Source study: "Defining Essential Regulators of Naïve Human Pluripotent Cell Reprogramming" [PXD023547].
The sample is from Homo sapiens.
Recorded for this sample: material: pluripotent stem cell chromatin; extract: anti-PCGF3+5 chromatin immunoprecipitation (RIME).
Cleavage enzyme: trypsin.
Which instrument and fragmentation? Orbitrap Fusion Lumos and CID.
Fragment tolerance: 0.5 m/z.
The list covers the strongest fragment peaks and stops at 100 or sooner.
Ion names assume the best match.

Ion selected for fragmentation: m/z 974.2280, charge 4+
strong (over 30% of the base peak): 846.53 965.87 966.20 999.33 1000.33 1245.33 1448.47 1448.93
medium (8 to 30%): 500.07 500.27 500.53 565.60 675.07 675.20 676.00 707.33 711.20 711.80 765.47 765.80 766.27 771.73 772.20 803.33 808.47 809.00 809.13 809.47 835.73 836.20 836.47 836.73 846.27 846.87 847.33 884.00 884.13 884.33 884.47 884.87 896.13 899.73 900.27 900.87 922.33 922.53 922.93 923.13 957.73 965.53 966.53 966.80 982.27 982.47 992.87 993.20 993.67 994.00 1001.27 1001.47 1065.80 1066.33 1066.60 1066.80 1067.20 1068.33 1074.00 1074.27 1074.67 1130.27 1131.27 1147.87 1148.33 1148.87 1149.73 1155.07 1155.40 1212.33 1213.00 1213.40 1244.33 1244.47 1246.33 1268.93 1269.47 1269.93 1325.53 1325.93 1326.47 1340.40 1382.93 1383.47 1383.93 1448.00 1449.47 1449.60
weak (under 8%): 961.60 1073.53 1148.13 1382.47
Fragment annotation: 675.20 = y5+; 999.33 = y8+; 1244.47 = y10+; 993.20 = b12++; 1066.80 = b13++; 1148.33 = b14++; 1269.47 = b16++; 1325.93 = b17++; 1382.93 = b18++; 1448.47 = b19++; 1000.33 = y8+ iso1
Candidate peptides:
1. [+304.2071]-ADN[+0.9840]NFNK[+304.2071]EQ[+0.9840]QNAFYEILNMPNLNEEQR (10%)
2. [+304.2071]-ADNN[+0.9840]FNK[+304.2071]EQ[+0.9840]QNAFYEILNMPNLNEEQR (10%)
3. [+304.2071]-ADNNFN[+0.9840]K[+304.2071]EQ[+0.9840]QNAFYEILNMPNLNEEQR (10%)
4. [+304.2071]-ADN[+0.9840]NFNK[+304.2071]EQQN[+0.9840]AFYEILNMPNLNEEQR (10%)
5. none of these (60%)
These differ only in where the modification sits.